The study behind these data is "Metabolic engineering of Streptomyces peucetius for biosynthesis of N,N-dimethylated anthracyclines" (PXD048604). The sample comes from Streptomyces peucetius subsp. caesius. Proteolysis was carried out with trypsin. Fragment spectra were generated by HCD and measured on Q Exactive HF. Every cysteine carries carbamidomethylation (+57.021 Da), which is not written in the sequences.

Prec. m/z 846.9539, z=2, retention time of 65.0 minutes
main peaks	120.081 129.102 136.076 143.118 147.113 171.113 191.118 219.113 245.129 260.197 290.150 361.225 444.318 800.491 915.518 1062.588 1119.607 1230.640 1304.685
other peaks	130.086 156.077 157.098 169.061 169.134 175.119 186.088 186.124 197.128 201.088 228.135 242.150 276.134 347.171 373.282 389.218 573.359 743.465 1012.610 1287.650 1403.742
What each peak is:
b3	290.150
b2	219.113
Imm-F	120.081
y13	1304.685
y11	1119.607
a2	191.118
y8	800.491
internal AV-CO	143.118
y9	915.518
y1-H2O	129.102
a4	361.225
y4	444.318
y1	147.113
internal AV	171.113
y2	260.197
y10	1062.588
y12-NH3	1230.640
internal GQ	186.088
y1-NH3	130.086
y3	373.282
y14	1403.742
y5	573.359
b4	389.218
internal AAV	242.150
y7	743.465
y13-NH3	1287.650
internal AVG	228.135
internal VG	157.098
internal EA	201.088
Proposed peptide: FAAVGQGFDGGLEALLK
Certainty: 99%
Also possible: none
Elemental formula: C78H121N19O23
Monoisotopic mass: 1691.8883 Da
Mass error: +2.9 ppm
Matched intensity: 89%
Backbone bonds with an ion: 13 of 16
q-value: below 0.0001
Protein: TerD family protein (OGH68_24290, A0ABY6IBB1)
Position in protein: 152-168
Protein's organism: Streptomyces peucetius
Neutral mass: 1691.893 Da
Order not fixed by the main ion series: F1-A2, G5-Q6, G11-L12